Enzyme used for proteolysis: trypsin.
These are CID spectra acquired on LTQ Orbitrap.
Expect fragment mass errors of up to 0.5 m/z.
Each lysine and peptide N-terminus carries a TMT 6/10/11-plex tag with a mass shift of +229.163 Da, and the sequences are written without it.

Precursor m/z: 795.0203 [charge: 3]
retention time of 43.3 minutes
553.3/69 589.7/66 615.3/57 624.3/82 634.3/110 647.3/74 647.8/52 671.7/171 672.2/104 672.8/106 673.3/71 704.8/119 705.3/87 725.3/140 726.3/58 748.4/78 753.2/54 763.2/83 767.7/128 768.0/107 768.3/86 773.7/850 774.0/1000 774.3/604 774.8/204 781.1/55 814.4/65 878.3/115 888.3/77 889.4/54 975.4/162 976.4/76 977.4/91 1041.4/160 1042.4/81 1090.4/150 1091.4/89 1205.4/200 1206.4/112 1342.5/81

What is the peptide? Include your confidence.
1) M[Oxidation]EQPFYHDDSYTATGYGR	secure

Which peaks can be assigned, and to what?
y5+: 553.3
y6+: 624.3
y7+: 725.3
y8+: 888.3
y9+: 975.4
y10+: 1090.4
y11+: 1205.4
y12+: 1342.5
y12++: 671.7
y13++: 753.2
b3+: 634.3
b5+: 878.3
b6+: 1041.4
b7++: 589.7
b8++: 647.3
b9++: 704.8
b10++: 748.4
y7+ isotope: 726.3
y8+ isotope: 889.4
y9+ isotope: 976.4
b6+ isotope: 1042.4
y10+ isotope: 1091.4
y11+ isotope: 1206.4

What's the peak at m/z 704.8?
m/z 704.8 = b9++; the first 9 residues (MEQPFYHDD), charge 2+.

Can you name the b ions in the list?
b3, b5, b6, b7, b8, b9 and b10.

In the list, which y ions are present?
y5, y6, y7, y8, y9, y10, y11, y12 and y13.

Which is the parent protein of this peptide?
Transcription factor JunB (JUNB, P17275), residues 5 to 22.